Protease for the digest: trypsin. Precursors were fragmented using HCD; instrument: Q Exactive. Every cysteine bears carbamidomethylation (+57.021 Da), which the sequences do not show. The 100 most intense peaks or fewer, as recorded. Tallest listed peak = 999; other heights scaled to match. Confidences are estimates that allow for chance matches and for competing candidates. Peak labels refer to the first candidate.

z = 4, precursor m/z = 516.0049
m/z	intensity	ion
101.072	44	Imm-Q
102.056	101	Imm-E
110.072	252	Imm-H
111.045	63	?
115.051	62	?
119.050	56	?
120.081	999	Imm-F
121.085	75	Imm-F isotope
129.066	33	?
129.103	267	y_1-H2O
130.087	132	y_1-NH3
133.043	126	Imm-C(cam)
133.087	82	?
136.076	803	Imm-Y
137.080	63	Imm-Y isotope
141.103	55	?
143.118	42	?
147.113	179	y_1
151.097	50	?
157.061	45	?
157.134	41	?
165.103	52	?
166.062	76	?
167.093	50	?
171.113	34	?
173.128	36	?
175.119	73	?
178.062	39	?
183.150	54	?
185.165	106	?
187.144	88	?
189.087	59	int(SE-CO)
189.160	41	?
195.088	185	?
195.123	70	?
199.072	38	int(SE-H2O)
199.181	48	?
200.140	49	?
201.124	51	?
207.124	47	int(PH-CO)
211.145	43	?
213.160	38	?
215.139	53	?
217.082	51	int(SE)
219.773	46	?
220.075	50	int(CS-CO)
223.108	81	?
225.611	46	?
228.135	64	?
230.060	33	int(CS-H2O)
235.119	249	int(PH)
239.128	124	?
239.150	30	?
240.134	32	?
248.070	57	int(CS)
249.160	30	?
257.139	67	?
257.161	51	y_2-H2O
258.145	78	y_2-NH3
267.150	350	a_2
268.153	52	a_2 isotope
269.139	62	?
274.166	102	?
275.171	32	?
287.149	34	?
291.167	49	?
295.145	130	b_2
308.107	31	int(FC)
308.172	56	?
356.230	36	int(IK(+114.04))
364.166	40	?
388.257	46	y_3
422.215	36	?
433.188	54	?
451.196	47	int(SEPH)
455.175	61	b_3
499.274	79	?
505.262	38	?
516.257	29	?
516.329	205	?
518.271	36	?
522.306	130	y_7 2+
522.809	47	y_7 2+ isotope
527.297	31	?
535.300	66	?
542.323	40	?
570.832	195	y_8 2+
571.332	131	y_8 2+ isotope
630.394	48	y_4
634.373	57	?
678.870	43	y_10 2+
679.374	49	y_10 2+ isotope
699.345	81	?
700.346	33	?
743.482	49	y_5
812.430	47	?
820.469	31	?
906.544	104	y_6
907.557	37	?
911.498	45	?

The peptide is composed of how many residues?
Residues: 15.

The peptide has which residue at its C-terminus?
Lysine (K)

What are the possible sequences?
FFCSYSEPHYIK(+114.04)LQK
ID confidence: 0.99
Competing matches: nothing close

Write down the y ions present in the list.
y1, y3, y4, y5, y6, y7, y8 and y10.

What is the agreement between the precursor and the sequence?
Theoretical m/z 516.0029; mass error +3.8 ppm.

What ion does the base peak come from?
For m/z 120.081, the assignment is Imm-F: the immonium ion of phenylalanine.